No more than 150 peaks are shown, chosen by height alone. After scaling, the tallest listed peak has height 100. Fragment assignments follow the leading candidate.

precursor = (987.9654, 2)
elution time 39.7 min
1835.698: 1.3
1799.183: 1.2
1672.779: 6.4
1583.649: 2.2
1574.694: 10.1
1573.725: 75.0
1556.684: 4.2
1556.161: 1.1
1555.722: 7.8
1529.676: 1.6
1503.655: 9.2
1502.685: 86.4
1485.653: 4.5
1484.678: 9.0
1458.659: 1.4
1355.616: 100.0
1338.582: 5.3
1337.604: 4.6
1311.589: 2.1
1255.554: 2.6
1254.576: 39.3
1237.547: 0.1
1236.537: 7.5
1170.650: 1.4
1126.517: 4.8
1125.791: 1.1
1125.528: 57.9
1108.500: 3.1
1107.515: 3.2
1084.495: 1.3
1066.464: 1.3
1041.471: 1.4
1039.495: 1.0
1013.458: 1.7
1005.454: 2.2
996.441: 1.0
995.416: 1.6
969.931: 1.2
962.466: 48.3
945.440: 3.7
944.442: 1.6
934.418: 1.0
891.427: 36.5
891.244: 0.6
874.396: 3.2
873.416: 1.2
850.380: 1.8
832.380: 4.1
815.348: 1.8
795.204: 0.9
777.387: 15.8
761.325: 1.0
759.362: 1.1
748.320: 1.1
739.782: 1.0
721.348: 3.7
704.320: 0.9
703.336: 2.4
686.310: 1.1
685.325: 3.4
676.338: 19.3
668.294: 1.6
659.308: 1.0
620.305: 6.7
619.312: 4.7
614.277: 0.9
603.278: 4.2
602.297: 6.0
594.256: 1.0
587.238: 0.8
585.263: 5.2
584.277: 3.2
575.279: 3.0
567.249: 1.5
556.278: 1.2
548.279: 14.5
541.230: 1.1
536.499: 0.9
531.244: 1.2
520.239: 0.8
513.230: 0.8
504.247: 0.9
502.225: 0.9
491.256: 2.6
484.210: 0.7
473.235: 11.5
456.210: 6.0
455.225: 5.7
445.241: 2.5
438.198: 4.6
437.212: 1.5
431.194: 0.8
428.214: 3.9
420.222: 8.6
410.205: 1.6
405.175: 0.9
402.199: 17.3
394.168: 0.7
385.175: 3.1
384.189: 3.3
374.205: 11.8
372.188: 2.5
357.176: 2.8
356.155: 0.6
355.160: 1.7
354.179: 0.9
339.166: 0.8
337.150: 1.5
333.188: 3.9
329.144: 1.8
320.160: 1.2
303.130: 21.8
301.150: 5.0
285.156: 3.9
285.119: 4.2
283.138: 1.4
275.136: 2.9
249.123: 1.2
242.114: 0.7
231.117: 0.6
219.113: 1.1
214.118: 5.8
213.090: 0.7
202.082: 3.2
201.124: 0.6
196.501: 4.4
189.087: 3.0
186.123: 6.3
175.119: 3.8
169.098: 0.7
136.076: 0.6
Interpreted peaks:
175.119	y1
333.188	y3
420.222	y4
491.256	y5
548.279	y6
619.312	y7
676.338	y8
777.387	y9
891.427	y10
962.466	y11
1125.528	y12
1254.576	y13
1355.616	y14
1502.685	y15
1573.725	y16
1672.779	y17
189.087	b2
303.130	b3
402.199	b4
473.235	b5
620.305	b6
721.348	b7
1013.458	b9
1084.495	b10
1484.678	b15
659.308	y8-NH3
873.416	y10-H2O
874.396	y10-NH3
437.212	y10-H2O^2+
945.440	y11-NH3
1107.515	y12-H2O
1108.500	y12-NH3
1337.604	y14-H2O
1485.653	y15-NH3
1556.684	y16-NH3
285.119	b3-H2O
384.189	b4-H2O
385.175	b4-NH3
455.225	b5-H2O
456.210	b5-NH3
602.297	b6-H2O
603.278	b6-NH3
703.336	b7-H2O
704.320	b7-NH3
832.380	b8-H2O
996.441	b9-NH3
1338.582	b13-H2O
275.136	a3
374.205	a4
445.241	a5
186.123	NV-CO internal
202.082	SN internal
214.118	NV internal
219.113	AF internal
249.123	FT internal
283.138	SNV-H2O internal
285.156	NVA internal
301.150	SNV internal
320.160	AFT internal
372.188	SNVA internal
541.230	FTEY internal
136.076	imm. Y
Plausible peptides:
  TSNVAFTEYANTGAGASGTR - 99%
Modifications: none | Molecular formula: C82H127N25O32 | Monoisotopic mass: 1973.9079 Da | Precursor mass error: +4.2 ppm | Explained intensity: 84% | Backbone bonds with an ion: 17 of 19 | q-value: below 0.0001 | Protein's organism: Sordaria macrospora | Residues the ladder does not order: T1-S2, G18-T19

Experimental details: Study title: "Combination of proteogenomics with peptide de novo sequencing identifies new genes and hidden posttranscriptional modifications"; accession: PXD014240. The sample is from Sordaria macrospora. Experimental condition: strain: R19027 (wild type); genotype: wild type; genome: PRJNA391581; material: mycelium; time: 7 days; medium: BMM liquid medium; method: trypsin digestion, pH 8. The protease used was trypsin.